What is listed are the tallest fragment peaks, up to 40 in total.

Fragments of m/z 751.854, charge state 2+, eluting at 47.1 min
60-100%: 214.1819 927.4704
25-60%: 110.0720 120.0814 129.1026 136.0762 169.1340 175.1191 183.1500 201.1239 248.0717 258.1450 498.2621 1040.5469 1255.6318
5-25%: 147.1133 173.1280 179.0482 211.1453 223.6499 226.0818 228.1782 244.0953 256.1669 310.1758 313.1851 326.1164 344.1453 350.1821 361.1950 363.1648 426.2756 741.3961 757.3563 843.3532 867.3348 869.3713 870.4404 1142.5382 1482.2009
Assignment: SC[+57.0215]SQLGIC[+57.0215]VHWR, 99%
Molecular formula: C63H99N21O18S2
Explained intensity: 33%
Bond coverage: 8 of 11
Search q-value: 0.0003
From protein: Mucin-5B (muc2.1, A0AC58IXE6)
Position in protein: 2873-2884
Measured neutral mass: 1501.693 Da
Order taken from the database: S1-C2, S3-Q4, C8-V9
Fragment assignments: y7 (927.4704), y8 (1040.5469), b2 (248.0717), y1 (175.1191), y10 (1255.6318), H immonium (110.0720), y3 (498.2621), y5 (757.3563), y2 (361.1950), y6 (870.4404)

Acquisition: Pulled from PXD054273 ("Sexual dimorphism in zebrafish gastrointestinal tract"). Origin (species): Danio rerio. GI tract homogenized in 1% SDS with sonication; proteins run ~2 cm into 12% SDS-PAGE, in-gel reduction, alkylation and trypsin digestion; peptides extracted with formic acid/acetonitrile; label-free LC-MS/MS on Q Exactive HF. Recorded for this sample: material: gastrointestinal tract. The protein sample was treated with trypsin for digestion. Acquired on Q Exactive HF with HCD.